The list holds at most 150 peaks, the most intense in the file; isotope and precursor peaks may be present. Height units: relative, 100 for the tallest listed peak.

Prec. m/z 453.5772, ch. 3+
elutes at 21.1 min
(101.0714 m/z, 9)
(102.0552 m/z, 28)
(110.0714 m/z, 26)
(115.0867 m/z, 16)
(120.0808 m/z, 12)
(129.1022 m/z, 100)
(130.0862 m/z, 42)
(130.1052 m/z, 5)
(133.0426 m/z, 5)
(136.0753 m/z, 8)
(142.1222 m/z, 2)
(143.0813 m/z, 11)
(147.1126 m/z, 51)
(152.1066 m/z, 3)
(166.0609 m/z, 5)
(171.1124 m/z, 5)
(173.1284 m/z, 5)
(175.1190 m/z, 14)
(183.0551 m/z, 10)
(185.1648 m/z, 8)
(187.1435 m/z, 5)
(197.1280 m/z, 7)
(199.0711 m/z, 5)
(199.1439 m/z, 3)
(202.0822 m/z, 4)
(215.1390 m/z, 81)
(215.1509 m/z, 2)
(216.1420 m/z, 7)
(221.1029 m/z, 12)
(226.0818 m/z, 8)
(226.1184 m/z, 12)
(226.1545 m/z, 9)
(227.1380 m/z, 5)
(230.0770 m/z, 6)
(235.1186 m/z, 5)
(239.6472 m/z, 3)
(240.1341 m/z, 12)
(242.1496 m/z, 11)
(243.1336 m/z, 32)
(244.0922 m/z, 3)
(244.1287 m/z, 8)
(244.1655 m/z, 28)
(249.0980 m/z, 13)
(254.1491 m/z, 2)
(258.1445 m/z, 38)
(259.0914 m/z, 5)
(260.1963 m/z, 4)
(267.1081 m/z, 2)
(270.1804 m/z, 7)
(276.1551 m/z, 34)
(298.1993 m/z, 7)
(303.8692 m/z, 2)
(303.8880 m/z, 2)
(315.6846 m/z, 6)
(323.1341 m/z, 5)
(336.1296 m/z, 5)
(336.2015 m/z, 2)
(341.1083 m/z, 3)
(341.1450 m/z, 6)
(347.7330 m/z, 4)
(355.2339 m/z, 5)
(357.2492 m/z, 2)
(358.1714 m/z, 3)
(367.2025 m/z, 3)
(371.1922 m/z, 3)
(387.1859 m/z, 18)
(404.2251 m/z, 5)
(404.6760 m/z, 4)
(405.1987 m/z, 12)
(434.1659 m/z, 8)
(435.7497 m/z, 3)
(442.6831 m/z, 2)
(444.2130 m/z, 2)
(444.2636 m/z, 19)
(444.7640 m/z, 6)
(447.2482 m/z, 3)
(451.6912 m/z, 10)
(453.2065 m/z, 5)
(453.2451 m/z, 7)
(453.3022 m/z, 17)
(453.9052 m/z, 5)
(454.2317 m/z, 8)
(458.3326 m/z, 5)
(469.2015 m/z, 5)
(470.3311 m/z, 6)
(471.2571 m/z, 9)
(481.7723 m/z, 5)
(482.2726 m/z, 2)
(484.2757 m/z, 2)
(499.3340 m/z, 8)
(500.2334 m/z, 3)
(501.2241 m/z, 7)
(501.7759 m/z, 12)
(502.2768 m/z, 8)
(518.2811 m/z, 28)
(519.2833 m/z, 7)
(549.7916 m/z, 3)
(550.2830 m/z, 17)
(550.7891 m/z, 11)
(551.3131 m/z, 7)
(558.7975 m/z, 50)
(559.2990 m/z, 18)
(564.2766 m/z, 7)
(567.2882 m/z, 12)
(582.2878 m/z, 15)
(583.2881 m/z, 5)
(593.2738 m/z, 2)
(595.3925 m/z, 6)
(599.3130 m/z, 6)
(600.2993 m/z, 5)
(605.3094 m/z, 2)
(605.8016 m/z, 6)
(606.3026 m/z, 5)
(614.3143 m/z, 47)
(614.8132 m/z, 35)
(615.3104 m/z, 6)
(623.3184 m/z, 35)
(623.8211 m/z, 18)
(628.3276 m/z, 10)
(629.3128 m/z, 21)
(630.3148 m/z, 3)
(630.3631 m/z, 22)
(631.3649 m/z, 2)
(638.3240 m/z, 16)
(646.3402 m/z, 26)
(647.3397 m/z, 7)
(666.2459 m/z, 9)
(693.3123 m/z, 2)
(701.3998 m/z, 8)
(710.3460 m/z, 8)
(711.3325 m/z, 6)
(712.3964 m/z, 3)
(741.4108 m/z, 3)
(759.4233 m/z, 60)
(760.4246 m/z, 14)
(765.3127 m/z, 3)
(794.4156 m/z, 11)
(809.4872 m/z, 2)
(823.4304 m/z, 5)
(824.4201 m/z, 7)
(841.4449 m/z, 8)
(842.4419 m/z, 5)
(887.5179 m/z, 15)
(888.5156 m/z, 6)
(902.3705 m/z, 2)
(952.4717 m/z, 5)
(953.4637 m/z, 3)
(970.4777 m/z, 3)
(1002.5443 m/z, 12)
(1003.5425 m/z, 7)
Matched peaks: 147.11 is y(1) +K, 276.16 is y(2) +E, 405.20 is y(3) +E, 518.28 is y(4) +L, 646.34 is y(5) +Q, 759.42 is y(6) +L, 887.52 is y(7) +K, 444.26 is y(7)++, 1002.54 is y(8) +D, 501.78 is y(8)++, 558.80 is y(9)++ +N, 623.32 is y(10)++ +E, 243.13 is b(2) +LE, 600.30 is b(5) +NDK, 841.44 is b(7) +LQ, 129.10 is y(1)-H2O, 130.09 is y(1)-NH3, 258.14 is y(2)-H2O, 387.19 is y(3)-H2O, 628.33 is y(5)-H2O, 629.31 is y(5)-NH3, 741.41 is y(6)-H2O, 435.75 is y(7)-NH3++, 549.79 is y(9)-H2O++, 550.28 is y(9)-NH3++, 614.31 is y(10)-H2O++, 582.29 is b(5)-H2O, 823.43 is b(7)-H2O, 824.42 is b(7)-NH3, 215.14 is a(2), 202.08 is int. ND-CO, 226.08 is int. EN-H2O, 230.08 is int. ND, 242.15 is int. LQ, 244.09 is int. EN, 244.13 is int. DK, 259.09 is int. EE, 355.23 is int. LQL, 358.17 is int. NDK, 371.19 is int. QLE, 471.26 is int. NDKL, 484.28 is int. LQLE, 500.23 is int. QLEE, 101.07 is imm(Q), 102.06 is imm(E), 130.11 is y(1)-H2O isotope, 216.14 is a(2) isotope, 444.76 is y(7)++ isotope, 502.28 is y(8)++ isotope, 519.28 is y(4) isotope, 550.79 is y(9)-NH3++ isotope, 559.30 is y(9)++ isotope, 583.29 is b(5)-H2O isotope, 614.81 is y(10)-H2O++ isotope, 615.31 is y(10)-H2O++ 2nd isotope, 623.82 is y(10)++ isotope, 630.31 is y(5)-NH3 isotope, 647.34 is y(5) isotope, 760.42 is y(6) isotope, 842.44 is b(7) isotope, 888.52 is y(7) isotope, 1003.54 is y(8) isotope
Leading candidate: LENDKLQLEEK (0.99)
Mods: none
Elemental formula: C58H99N15O22
Theoretical neutral mass: 1357.7089 Da
Precursor mass error: +0.6 ppm
Share of listed intensity explained: 65%
Protein match: Myosin-6 (MYH6, P13533)
Cleavage: one end was not made by the enzyme

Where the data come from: Material from Homo sapiens was analysed. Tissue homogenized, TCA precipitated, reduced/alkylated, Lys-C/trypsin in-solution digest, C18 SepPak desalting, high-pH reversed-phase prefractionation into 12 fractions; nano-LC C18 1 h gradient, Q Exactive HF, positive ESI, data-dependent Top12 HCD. Experimental condition: material: right atrium biopsy; clinical group: mitral valve regurgitation; fraction: 1. Digest: trypsin. The spectra were recorded with HCD fragmentation.